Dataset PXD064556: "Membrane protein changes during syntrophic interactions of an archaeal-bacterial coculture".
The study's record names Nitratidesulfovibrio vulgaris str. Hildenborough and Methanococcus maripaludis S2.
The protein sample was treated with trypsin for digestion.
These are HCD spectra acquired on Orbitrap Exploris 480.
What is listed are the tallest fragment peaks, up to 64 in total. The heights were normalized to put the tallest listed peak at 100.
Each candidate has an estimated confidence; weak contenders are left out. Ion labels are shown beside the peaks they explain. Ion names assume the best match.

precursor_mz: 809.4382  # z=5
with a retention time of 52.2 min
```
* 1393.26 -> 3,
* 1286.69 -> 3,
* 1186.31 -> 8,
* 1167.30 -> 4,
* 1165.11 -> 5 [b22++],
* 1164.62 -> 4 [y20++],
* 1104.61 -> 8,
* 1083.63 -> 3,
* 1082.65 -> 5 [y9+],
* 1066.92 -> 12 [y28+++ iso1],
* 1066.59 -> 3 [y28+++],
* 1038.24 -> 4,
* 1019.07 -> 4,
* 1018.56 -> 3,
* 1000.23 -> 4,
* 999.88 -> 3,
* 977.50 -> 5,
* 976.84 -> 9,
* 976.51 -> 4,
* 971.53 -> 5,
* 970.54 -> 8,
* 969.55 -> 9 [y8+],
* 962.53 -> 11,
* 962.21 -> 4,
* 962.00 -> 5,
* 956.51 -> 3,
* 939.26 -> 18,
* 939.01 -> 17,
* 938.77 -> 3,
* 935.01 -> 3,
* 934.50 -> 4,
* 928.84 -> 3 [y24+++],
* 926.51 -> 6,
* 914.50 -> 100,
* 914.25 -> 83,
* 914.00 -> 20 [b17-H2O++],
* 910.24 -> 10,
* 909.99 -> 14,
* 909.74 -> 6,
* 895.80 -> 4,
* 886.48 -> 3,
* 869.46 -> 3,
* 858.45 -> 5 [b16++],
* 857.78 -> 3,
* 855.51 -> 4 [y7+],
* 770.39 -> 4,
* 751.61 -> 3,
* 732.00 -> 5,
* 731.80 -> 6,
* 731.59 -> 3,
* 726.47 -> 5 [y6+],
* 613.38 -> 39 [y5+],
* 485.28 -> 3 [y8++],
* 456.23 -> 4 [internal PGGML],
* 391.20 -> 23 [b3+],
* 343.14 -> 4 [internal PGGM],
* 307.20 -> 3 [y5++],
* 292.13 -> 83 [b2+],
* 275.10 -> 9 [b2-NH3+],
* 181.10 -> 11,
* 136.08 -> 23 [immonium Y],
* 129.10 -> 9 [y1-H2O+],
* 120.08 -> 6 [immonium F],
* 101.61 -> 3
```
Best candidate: YQVPGGMLSNLVSQLKEQGALDKFEEVLNEIPNVRK
P(correct): 0.90
Also possible: none
Calculated mass: 4042.1198 Da
Backbone bonds with an ion: 11 of 35
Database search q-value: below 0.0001
Species: Methanococcus maripaludis
Observed mass: 4042.155 Da
Residues the ladder does not order: Y1-Q2, P4-L8, S9-V12, S13-K16, E17-D22, K23-V27, P32-K36